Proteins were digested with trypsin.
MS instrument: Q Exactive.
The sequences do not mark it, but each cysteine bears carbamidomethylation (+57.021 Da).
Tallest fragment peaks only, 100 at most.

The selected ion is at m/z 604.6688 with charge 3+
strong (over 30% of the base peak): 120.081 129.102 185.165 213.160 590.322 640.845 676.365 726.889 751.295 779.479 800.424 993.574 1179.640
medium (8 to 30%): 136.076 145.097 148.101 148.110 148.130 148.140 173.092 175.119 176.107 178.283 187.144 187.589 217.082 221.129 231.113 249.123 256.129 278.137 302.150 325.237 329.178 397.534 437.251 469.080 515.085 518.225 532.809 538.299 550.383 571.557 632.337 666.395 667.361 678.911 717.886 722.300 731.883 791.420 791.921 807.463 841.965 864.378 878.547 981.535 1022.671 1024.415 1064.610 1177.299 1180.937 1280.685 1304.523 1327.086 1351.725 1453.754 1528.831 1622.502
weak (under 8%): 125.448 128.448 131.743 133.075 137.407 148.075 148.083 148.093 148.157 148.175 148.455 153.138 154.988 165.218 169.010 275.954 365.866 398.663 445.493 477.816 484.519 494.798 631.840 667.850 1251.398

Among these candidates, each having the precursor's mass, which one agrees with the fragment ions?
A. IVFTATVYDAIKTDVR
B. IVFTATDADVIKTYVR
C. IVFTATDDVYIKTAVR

B - IVFTATDADVIKTYVR. Count the b and y ions that match: 10 for A, 18 for B and 12 for C.

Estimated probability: 99%
Peak identities: 120.081 -> imm F, 136.076 -> imm Y, 145.097 -> int TA-CO, 173.092 -> int TA, 175.119 -> y1, 185.165 -> a2, 213.160 -> b2, 217.082 -> int TD, 221.129 -> int FT-CO, 231.113 -> int FT-H2O, 249.123 -> int FT, 437.251 -> y3, 532.809 -> y9++, 538.299 -> y4, 590.322 -> y10++, 631.840 -> y11-H2O++, 632.337 -> y11-NH3++, 640.845 -> y11++, 666.395 -> y5, 667.361 -> y12-H2O++, 667.850 -> y12-NH3++, 676.365 -> y12++, 717.886 -> y13-H2O++, 726.889 -> y13++, 779.479 -> y6, 791.420 -> y14-H2O++, 791.921 -> y14-H2O++ isotope, 800.424 -> y14++, 878.547 -> y7, 993.574 -> y8, 1064.610 -> y9, 1179.640 -> y10, 1280.685 -> y11, 1351.725 -> y12